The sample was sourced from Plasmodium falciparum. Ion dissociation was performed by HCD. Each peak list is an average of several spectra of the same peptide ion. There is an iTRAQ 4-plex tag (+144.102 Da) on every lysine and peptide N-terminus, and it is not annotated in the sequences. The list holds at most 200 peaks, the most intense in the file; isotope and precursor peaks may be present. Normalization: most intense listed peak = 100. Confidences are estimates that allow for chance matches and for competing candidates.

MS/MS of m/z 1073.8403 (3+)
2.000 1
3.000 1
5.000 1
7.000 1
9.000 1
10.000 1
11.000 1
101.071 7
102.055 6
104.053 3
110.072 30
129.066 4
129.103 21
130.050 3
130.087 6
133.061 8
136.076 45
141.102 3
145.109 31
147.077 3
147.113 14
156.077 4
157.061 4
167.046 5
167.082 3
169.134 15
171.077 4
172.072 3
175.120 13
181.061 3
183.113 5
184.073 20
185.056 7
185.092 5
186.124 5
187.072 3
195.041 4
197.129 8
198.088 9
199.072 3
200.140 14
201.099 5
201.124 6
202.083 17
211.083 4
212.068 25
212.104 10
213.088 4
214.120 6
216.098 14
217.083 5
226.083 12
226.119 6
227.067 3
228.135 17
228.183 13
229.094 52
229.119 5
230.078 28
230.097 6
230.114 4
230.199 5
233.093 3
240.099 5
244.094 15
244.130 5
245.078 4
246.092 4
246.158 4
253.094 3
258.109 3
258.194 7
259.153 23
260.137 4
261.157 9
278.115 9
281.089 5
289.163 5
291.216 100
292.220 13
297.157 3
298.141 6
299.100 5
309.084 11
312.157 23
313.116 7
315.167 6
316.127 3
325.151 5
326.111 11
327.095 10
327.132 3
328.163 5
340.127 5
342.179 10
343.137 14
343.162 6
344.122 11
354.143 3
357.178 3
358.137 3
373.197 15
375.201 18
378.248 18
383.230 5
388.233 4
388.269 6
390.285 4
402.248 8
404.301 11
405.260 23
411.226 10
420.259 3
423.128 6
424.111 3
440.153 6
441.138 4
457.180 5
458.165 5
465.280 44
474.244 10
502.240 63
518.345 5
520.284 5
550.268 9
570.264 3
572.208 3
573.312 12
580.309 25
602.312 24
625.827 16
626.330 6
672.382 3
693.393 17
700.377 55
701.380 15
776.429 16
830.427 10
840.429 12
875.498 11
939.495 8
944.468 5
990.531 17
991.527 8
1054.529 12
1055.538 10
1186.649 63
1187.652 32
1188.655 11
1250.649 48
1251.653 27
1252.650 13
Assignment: NNEVVENNNNDNNNNIPVDVM(ox)IDSSK
Probability: 99%
Modifications: oxidation on M21; Molecular formula: C124[13C]6H211N39[15N]2O52S; Theoretical neutral mass: 3218.4989 Da; Share of listed intensity explained: 49%; Order taken from the database: E6-I16, P17-V18
Annotated peaks:
y1+ 291.216
b3+ 502.240
y10-CH4SO+ 1186.649
b5+ 700.377
y10+ 1250.649
y3+ 465.280
y10-CH4SO+ M+1 1187.652
whole tag 145.109
y10+ M+1 1251.653
y4+ 580.309
b1+ 259.153
PVD internal 312.157
y2+ 378.248
y8-CH4SO+ 990.531
y5+ 693.393
y6-CH4SO+ 776.429
y10++ 625.827
b2+ 373.197
b5+ M+1 701.380
NNN internal 343.137
y1+ M+1 292.220
y10+ M+2 1252.650
y8+ 1054.529
y6+ 840.429
y10-CH4SO+ M+2 1188.655
y7-CH4SO+ 875.498
NND internal 344.122
a3+ 474.244
PVDV internal 411.226
NNI internal 342.179
y8+ M+1 1055.538
y8-CH4SO+ M+1 991.527
y7+ 939.495
immonium E 102.055
NEV internal 343.162
y10++ M+1 626.330
NNND internal 458.165
NEV-H2O internal 325.151
NNNN internal 457.180
ENN-H2O internal 340.127
a5+ 672.382
immonium M 104.053
ENN internal 358.137